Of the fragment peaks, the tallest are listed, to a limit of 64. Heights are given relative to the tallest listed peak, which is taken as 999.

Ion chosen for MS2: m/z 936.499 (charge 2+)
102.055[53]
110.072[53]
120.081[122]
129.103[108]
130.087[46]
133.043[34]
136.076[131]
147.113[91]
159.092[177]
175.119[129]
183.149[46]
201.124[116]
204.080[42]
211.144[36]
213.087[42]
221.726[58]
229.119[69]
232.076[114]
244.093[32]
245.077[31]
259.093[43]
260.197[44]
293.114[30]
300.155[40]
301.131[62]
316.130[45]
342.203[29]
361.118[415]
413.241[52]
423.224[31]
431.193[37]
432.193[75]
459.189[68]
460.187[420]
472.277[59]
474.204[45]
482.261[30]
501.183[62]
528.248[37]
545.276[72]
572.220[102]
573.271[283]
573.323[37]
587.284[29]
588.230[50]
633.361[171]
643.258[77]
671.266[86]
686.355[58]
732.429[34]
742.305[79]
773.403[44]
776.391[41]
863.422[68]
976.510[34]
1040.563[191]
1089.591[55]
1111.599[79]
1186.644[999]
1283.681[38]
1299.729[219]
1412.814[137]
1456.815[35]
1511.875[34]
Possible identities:
1) C(cam)AEVIIPLLSSVNVSDR, probability 99%
Mods: carbamidomethylation on C1; Calculated mass: 1870.9822 Da; Cleavages seen: 10 of 16; Organism: Homo sapiens; Order not fixed by the main ion series: C1-A2, S11-D16
Fragment annotation: imm(E) 102.055 | a1 133.043 | y1 175.119 | internal-IP-CO 183.149 | internal-LS 201.124 | a2 204.080 | internal-IP 211.144 | internal-EV 229.119 | b2 232.076 | internal-AEV 300.155 | internal-EVI 342.203 | b3 361.118 | internal-AEVI 413.241 | a4 432.193 | b4 460.187 | a5 545.276 | b5 573.271 | b6 686.355 | y7 776.391 | y8 863.422 | y9 976.510 | y10 1089.591 | y11 1186.644 | y12 1299.729 | y13 1412.814 | y14 1511.875

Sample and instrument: The analysed material came from Homo sapiens. The sample: material: bladder tissue; method: LC-MS/MS, Q Exactive HF. Protease used: trypsin. Fragmentation technique: HCD.